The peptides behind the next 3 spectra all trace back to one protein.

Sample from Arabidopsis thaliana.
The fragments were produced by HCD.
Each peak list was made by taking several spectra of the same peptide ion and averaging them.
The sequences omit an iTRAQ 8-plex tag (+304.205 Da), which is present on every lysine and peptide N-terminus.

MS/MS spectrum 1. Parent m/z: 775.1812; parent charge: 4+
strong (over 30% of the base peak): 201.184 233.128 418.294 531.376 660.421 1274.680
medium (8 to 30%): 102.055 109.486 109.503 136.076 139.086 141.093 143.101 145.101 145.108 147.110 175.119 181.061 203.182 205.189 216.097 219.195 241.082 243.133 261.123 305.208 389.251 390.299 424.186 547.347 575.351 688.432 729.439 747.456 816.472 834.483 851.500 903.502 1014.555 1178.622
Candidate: ILESSSQEVGGKPYYYLSVLTR
ID confidence: 0.99
Peak labels: 418.294 -> b1 | 660.421 -> b3 | 531.376 -> b2 | 1274.680 -> y10 | 233.128 -> int PY-28 | 261.123 -> int PY | 136.076 -> immonium Y | 575.351 -> y5 | 175.119 -> y1 | 688.432 -> y6 | 305.208 -> intact tag | 851.500 -> y7 | 547.347 -> int GGK | 102.055 -> immonium E | 424.186 -> int PYY | 747.456 -> b4 | 1014.555 -> y8 | 729.439 -> b4-18 | 216.097 -> int SQ | 1178.622 -> b8 | 390.299 -> a1 | 816.472 -> b5-18 | 903.502 -> b6-18 | 389.251 -> y3 | 834.483 -> b5 | 243.133 -> int LE

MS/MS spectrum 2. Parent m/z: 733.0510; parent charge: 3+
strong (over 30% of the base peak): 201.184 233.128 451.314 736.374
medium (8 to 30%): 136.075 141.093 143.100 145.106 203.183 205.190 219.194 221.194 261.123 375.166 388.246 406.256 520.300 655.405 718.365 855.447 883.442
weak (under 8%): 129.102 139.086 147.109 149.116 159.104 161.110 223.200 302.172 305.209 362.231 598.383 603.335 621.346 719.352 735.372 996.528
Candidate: TNTDFLPYNGDGFK
ID confidence: 0.99
Peak labels: 736.374 -> b4 | 233.128 -> int PY-28 | 451.314 -> y1 | 883.442 -> b5 | 136.075 -> immonium Y | 520.300 -> b2 | 855.447 -> a5 | 261.123 -> int PY | 406.256 -> b1 | 655.405 -> y3 | 375.166 -> int PYN | 718.365 -> b4-18 | 305.209 -> intact tag | 996.528 -> b6 | 621.346 -> b3 | 719.352 -> b4-17 | 598.383 -> y2 | 603.335 -> b3-18

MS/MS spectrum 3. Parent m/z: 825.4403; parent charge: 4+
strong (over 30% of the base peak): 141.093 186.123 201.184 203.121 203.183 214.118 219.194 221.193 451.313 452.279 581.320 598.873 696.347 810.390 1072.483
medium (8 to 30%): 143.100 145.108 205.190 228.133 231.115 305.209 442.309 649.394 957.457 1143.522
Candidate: FEDNFDATSNLNVMVTPTDKK
ID confidence: 0.99
Peak labels: 810.390 -> b4 | 452.279 -> b1 | 696.347 -> b3 | 1072.483 -> b6 | 451.313 -> y1 | 598.873 -> y5(2+) | 581.320 -> b2 | 203.121 -> int VM-28 | 186.123 -> int NV-28 | 214.118 -> int NV | 228.133 -> int NL | 305.209 -> intact tag | 1143.522 -> b7 | 442.309 -> y2(2+) | 957.457 -> b5 | 231.115 -> int VM | 649.394 -> y6(2+)

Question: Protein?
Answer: Oxygen-evolving enhancer protein 2-1, chloroplastic (PSBP1, Q42029).

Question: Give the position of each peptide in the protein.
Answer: TNTDFLPYNGDGFK (91-104), FEDNFDATSNLNVMVTPTDKK (126-146), ILESSSQEVGGKPYYYLSVLTR (190-211).

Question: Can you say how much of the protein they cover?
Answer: 57 of 263 residues, which is 22%.